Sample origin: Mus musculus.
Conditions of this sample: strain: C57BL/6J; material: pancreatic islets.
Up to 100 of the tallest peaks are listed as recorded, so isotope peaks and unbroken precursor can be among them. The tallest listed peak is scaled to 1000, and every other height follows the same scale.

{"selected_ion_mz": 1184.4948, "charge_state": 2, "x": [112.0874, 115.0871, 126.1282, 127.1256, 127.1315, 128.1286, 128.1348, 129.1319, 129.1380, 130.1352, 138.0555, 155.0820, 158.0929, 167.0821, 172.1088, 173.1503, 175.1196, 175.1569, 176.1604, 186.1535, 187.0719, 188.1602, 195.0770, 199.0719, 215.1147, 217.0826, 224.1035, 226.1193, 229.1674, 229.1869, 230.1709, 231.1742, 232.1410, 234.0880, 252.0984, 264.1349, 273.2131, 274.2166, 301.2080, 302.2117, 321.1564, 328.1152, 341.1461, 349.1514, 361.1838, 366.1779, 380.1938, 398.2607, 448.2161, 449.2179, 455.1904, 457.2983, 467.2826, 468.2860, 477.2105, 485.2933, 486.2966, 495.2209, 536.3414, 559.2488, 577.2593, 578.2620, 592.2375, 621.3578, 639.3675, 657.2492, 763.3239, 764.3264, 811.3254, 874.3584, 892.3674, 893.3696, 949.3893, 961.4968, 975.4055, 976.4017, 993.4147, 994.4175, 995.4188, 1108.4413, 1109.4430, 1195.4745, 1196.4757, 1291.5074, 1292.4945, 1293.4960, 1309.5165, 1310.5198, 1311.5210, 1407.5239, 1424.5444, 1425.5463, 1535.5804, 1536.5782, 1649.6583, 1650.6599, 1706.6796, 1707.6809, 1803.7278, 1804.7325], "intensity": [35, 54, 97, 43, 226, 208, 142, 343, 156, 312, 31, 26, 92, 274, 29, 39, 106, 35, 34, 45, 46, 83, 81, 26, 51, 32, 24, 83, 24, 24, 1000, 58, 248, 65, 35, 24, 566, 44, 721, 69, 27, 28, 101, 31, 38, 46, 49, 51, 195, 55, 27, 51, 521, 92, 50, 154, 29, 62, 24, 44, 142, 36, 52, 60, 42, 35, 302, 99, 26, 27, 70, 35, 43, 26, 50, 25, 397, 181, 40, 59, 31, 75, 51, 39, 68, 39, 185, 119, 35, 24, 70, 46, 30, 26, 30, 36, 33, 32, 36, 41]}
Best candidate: [TMT6plex]-APS[Phospho]PGPQDNSDTEGEESEGR
Probability correct: 99%
Also possible: n/a
Elemental formula: C88[13C]4H144N26[15N]O44P
Theoretical neutral mass: 2366.9703 Da
Intensity explained: 85%
Cleavages seen: 17 of 19
Residues whose order the peaks leave open: P6-Q7, G14-E15
Interpreted peaks: {"112.09": "immonium R-NH3", "126.13": "reporter", "127.13": "reporter", "127.13": "reporter", "128.13": "reporter", "128.13": "reporter", "129.13": "reporter", "129.14": "reporter", "130.14": "reporter", "155.08": "int(PG)", "158.09": "y(1)-NH3", "175.12": "y(1)", "187.07": "int(EG)", "199.07": "int(DT-H2O)", "215.11": "y(2)-NH3", "217.08": "int(DT)", "226.12": "int(PQ)", "230.17": "whole tag", "231.17": "whole tag iso1", "232.14": "y(2)", "273.21": "a(1)", "274.22": "a(1) iso1", "301.21": "b(1)", "302.21": "b(1) iso1", "341.15": "int(PQD)", "361.18": "y(3)", "380.19": "int(PGPQ)", "398.26": "b(2)", "448.22": "y(4)", "449.22": "y(4) iso1", "455.19": "int(PQDN)", "467.28": "b(3)-H3PO4", "468.29": "b(3)-H3PO4 iso1", "495.22": "int(PGPQD)", "559.25": "y(5)-H2O", "577.26": "y(5)", "578.26": "y(5) iso1", "621.36": "b(5)-H3PO4", "657.25": "int(PQDNSD)", "763.32": "y(7)", "764.33": "y(7) iso1", "874.36": "y(8)-H2O", "892.37": "y(8)", "893.37": "y(8) iso1", "961.50": "b(8)-H3PO4", "975.41": "y(9)-H2O", "976.40": "y(9)-H2O iso1", "993.41": "y(9)", "994.42": "y(9) iso1", "995.42": "y(9) iso2", "1108.44": "y(10)", "1109.44": "y(10) iso1", "1195.47": "y(11)", "1196.48": "y(11) iso1", "1291.51": "y(12)-H2O", "1292.49": "y(12)-NH3", "1293.50": "y(12)-NH3 iso1", "1309.52": "y(12)", "1310.52": "y(12) iso1", "1311.52": "y(12) iso2", "1407.52": "y(13)-NH3", "1424.54": "y(13)", "1425.55": "y(13) iso1", "1535.58": "y(14)-NH3", "1536.58": "y(14)-NH3 iso1", "1649.66": "y(15)", "1650.66": "y(15) iso1", "1706.68": "y(16)", "1707.68": "y(16) iso1", "1803.73": "y(17)", "1804.73": "y(17) iso1"}